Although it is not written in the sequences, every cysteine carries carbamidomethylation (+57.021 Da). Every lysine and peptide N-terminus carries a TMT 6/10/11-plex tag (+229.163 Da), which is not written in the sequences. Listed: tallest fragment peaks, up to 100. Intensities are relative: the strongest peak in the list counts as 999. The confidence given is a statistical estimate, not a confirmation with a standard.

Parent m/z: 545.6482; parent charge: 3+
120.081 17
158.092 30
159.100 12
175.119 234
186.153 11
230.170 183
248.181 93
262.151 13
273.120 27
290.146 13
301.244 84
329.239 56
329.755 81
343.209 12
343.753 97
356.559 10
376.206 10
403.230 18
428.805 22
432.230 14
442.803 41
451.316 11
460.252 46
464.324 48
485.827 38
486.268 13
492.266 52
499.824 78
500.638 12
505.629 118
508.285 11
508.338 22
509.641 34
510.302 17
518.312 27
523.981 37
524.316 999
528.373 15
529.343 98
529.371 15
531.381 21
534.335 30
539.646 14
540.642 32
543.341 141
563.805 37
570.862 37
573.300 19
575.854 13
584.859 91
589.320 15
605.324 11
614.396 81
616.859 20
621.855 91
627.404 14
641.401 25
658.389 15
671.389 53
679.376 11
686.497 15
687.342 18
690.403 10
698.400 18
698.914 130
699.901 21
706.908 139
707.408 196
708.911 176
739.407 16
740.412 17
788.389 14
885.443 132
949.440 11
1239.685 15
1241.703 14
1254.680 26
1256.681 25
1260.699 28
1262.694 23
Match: VKPTNSM[Oxidation]IDR
Posterior probability: 99%
Could also be: none close
PTMs: oxidation on M7
Formula: C64[13C]8H125N17[15N]2O21S
Error: +0.0 ppm
Backbone bonds with an ion: 8 of 9
Order taken from the database: P3-T4
Assigned peaks: precursor-CH4SO 3+ 524.32; y1 175.12; tag ion 230.17; b6 2+ 543.34; y8-CH4SO 885.44; b2 2+ 343.75; a1 301.24; b5 2+ 499.82; b1 329.24; b4 2+ 442.80; y1-NH3 158.09; b6-H2O 2+ 534.34; y2-NH3 273.12; b7 2+ 616.86; y5-CH4SO 573.30; y3 403.23; y6-CH4SO 687.34; b2 686.50; precursor-H2O 3+ 539.65; y7-CH4SO 788.39; y4-CH4SO 486.27; y2 290.15; y8 949.44

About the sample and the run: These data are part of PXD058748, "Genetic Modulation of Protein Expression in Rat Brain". This sample is of Rattus norvegicus origin. Recorded for this sample: material: whole brain. Digestion was done with trypsin. These are HCD spectra acquired on Orbitrap Fusion.